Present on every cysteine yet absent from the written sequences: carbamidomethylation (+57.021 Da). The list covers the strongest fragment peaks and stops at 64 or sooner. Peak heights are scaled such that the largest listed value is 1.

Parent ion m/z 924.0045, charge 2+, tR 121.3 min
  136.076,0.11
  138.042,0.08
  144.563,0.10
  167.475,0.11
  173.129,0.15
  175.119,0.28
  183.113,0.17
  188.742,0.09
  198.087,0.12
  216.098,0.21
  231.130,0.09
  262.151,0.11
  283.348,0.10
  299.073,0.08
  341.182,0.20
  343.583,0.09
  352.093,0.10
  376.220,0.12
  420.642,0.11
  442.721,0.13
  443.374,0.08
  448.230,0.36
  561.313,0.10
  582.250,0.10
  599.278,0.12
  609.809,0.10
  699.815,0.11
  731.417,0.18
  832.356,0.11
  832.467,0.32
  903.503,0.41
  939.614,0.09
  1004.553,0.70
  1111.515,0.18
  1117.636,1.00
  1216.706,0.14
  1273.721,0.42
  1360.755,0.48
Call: LSASQSGVLTATGLIWSR
Estimated probability: 99%
Modified residues: none
Molecular formula: C81H135N23O26
Mass error: -0.2 ppm
Intensity explained: 71%
Bond coverage: 12 of 17
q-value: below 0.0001
Protein: Mitochondrial pyruvate carrier (A0A8C4F692)
Protein positions: 62-79
Protein's organism: Dicentrarchus labrax
Measured neutral mass: 1845.994 Da
Residues the ladder does not order: L1-Q5, G13-L14
Identified fragments:
a2 173.13
y1 175.12
b2-18 183.11
int SQ-18 198.09
int SQ 216.10
y2 262.15
b4-18 341.18
y3 448.23
y4 561.31
y6 731.42
y7 832.47
y8 903.50
y9 1004.55
y10 1117.64
y11 1216.71
y12 1273.72
y13 1360.76

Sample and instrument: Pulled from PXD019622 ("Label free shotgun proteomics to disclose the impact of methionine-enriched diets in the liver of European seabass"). Sample organism: Dicentrarchus labrax. The sample: material: liver; time: 85 days of feeding. Cleaved with trypsin. MS used: Q Exactive.